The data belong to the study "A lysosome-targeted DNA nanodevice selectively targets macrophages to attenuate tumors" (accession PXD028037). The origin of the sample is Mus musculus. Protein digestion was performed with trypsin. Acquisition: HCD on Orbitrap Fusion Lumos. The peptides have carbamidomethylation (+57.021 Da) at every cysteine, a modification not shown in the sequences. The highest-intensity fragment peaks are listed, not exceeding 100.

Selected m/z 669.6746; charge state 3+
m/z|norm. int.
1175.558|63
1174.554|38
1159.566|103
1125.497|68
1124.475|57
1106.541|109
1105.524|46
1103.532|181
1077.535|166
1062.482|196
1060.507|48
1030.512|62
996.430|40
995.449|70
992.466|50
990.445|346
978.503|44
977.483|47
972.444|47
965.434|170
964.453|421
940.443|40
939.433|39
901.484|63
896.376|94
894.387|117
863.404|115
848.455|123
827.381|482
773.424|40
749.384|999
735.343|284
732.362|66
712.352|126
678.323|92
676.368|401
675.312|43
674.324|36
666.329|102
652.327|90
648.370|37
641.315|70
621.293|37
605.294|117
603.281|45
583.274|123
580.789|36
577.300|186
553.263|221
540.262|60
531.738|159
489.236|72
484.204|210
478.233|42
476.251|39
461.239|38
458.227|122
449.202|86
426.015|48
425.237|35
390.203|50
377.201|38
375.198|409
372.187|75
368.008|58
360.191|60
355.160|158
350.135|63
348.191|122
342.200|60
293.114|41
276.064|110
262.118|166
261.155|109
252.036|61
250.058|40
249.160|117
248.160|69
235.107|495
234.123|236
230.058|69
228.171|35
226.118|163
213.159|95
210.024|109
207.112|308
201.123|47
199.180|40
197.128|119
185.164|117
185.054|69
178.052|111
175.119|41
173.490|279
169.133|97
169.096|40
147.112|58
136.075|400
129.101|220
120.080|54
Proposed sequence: VKEGYVPQEEVPVYENK [99%]
Elemental formula: C91H139N21O30 | Calculated monoisotopic mass: 2005.9997 Da | Error: +1.1 ppm | Protein: Partner of Y14 and mago (Pym1, Q8CHP5) | Species: Mus musculus
Annotated peaks: 129.101 [y1-H2O] | 136.075 [Y immonium] | 147.112 [y1] | 228.171 [b2] | 261.155 [y2] | 350.135 [internal-EGY] | 355.160 [internal-PQE] | 360.191 [internal-YVP] | 372.187 [y3-H2O] | 375.198 [y6(2+)] | 390.203 [y3] | 425.237 [internal-EVPV] | 449.202 [internal-EGYV] | 478.233 [internal-KEGY] | 484.204 [internal-PQEE] | 489.236 [internal-PVYE] | 553.263 [y4] | 577.300 [b5] | 583.274 [internal-PQEEV] | 603.281 [internal-PVYEN] | 648.370 [a6] | 652.327 [y5] | 666.329 [y11(2+)] | 676.368 [b6] | 732.362 [y6-NH3] | 749.384 [y6] | 773.424 [b7] | 848.455 [y7] | 901.484 [b8] | 977.483 [y8] | 1030.512 [b9] | 1106.541 [y9] | 1159.566 [b10]
Likely interfering peptide: YALYDATYETK/2 at m/z 669.32, with 235.107 [b2] | 248.160 [y2] | 348.191 [b3] | 377.201 [y3] | 641.315 [y5] | 712.352 [y6] | 827.381 [y7] | 990.445 [y8] | 1103.532 [y9]